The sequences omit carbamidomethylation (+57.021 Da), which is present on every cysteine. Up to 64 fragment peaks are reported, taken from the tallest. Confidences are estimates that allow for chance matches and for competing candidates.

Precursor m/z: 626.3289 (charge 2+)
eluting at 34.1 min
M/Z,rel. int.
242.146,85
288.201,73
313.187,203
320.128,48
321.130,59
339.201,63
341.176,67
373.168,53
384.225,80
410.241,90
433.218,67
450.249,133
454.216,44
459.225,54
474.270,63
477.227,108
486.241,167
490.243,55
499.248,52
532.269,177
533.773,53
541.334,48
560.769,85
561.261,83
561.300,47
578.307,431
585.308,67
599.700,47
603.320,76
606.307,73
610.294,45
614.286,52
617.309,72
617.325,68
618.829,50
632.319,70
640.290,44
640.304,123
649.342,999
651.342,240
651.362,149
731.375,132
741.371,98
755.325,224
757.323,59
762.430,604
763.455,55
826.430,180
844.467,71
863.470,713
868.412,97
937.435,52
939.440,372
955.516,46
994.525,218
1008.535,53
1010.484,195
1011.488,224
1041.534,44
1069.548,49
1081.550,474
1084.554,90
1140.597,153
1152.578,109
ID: VASMTLAQFQR [0.99]
Mass error: -0.7 ppm | Matched intensity: 50% | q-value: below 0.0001 | Species: Caulobacter vibrioides
Peak annotations:
ion	m/z
int. LAQ	313.187
int. SMT	320.128
y3-NH3	433.218
y3	450.249
y9-H2O++	532.269
y4	578.307
b6-H2O	585.308
b6	603.320
p-H2O++	617.325
y5-NH3	632.319
y5	649.342
y6	762.430
y7	863.470
y8	994.525
y9	1081.550
y10	1152.578

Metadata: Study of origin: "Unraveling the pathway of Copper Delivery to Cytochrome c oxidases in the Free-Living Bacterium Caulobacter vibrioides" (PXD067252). The sample was taken from Caulobacter vibrioides NA1000. Experimental condition: strain: NA1000; material: whole cells. The proteins were cleaved with trypsin. Measurements were performed with timsTOF Pro as the instrument.